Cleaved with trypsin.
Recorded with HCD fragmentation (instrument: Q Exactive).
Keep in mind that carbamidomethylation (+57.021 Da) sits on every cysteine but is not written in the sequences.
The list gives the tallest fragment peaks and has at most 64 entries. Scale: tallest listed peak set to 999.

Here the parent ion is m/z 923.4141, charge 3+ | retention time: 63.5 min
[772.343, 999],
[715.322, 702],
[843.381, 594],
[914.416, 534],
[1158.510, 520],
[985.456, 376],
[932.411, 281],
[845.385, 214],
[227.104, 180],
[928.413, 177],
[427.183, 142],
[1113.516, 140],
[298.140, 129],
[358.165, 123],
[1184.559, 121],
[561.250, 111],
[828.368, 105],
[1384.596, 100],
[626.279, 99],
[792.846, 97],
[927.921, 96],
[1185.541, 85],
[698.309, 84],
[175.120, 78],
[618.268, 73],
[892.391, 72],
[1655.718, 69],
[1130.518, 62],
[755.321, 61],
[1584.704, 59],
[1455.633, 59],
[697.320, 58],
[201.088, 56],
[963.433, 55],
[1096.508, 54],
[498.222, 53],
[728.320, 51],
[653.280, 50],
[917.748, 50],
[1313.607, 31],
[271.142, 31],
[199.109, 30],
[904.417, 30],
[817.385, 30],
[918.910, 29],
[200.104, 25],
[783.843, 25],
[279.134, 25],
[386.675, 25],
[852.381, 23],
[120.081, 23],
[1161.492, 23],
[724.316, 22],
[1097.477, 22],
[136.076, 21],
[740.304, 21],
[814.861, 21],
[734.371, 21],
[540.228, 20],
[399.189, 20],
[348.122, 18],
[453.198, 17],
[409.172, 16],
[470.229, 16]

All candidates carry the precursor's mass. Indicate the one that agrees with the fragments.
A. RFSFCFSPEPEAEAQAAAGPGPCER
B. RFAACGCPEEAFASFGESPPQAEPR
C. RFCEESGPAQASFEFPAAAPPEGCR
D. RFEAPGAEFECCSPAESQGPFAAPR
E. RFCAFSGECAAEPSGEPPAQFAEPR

Option A: RFSFCFSPEPEAEAQAAAGPGPCER. b and y ions matched to peaks: 28 for A, 1 for B, 5 for C, 1 for D and 1 for E.

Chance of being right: 99%
Peak annotations:
120.081	immonium F
175.120	y1
199.109	int PE-28
200.104	int AQ
201.088	int EA
227.104	int PE
271.142	int AQA
298.140	int PEA
358.165	y6^2+
386.675	y7^2+
427.183	int EPEA
453.198	int PEPE
498.222	int PEAEA
561.250	y4
618.268	y5
626.279	int PEAEAQ
653.280	int PEPEAE
697.320	y6-18
698.309	b5
715.322	y6
728.320	b12^2+
755.321	y7-17
772.343	y7
783.843	b13-18^2+
792.846	b13^2+
817.385	a6
828.368	b14^2+
843.381	y8
845.385	b6
892.391	b15^2+
904.417	a7
914.416	y9
917.748	precursor-17^3+
918.910	y18^2+
927.921	b16^2+
932.411	b7
963.433	b17^2+
985.456	y10
1113.516	y11
1130.518	a9
1158.510	b9
1184.559	y12
1313.607	y13
1384.596	b11
1455.633	b12
1584.704	b13
1655.718	b14